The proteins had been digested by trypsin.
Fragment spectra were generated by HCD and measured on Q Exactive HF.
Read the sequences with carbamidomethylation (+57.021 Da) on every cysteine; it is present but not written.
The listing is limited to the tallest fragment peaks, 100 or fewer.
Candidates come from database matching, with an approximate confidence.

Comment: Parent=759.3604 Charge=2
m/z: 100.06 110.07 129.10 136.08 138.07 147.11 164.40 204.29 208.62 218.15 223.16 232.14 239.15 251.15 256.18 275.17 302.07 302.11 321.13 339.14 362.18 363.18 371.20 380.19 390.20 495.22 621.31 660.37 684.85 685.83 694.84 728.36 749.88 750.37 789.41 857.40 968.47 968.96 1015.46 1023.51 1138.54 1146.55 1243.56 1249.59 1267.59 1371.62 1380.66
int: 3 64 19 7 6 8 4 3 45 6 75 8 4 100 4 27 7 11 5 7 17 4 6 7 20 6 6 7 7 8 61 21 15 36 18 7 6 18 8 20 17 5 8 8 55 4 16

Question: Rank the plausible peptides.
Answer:
  HLEDGSVNYIDGAK	very likely, 90%

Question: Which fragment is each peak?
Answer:
110.07 → imm H
129.10 → y1-H2O
136.08 → imm Y
147.11 → y1
218.15 → y2
223.16 → a2
251.15 → b2
275.17 → y3
362.18 → b3-H2O
380.19 → b3
390.20 → y4
495.22 → b4
750.37 → prec-H2O²⁺
1015.46 → b9
1023.51 → y10
1138.54 → y11
1243.56 → b11
1267.59 → y12
1371.62 → b13
1380.66 → y13